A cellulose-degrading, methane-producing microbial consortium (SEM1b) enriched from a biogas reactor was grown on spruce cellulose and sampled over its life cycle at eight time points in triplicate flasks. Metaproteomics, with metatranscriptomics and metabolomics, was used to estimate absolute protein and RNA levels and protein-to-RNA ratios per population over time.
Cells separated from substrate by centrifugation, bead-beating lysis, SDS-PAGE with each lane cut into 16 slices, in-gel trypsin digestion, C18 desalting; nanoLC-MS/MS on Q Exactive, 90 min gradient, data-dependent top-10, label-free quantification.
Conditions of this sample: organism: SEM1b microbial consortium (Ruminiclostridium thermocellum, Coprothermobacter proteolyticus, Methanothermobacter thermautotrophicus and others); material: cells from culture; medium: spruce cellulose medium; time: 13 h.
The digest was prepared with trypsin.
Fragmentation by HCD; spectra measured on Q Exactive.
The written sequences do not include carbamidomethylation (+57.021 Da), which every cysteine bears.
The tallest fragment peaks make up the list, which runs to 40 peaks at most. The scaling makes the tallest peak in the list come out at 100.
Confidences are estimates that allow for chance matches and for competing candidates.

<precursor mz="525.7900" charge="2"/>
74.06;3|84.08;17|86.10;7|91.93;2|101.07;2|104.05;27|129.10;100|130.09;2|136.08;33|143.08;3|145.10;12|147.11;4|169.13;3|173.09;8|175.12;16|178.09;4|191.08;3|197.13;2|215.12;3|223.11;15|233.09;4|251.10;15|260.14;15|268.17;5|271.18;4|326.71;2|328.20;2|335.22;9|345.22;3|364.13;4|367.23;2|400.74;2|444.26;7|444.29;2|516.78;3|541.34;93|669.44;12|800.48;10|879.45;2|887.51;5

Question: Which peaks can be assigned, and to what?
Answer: y1 +R 175.12; y3 +AV 345.22; y4 +V 444.29; y5 +P 541.34; y5²⁺ 271.18; y6 +K 669.44; y6²⁺ 335.22; y7 +M 800.48; y7²⁺ 400.74; y8 +S 887.51; y8²⁺ 444.26; b2 +YS 251.10; y3-NH3 328.20; y6-NH3²⁺ 326.71; b2-H2O 233.09; b3-H2O 364.13; a2 223.11; prec-H2O²⁺ 516.78; internal PV-CO 169.13; internal PV 197.13; internal MK 260.14; internal PVA 268.17; internal PVAV 367.23; imm K-NH3 84.08; imm M 104.05; imm Y 136.08

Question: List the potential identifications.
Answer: YSMKPVAVR
Assignment confidence: high, 99%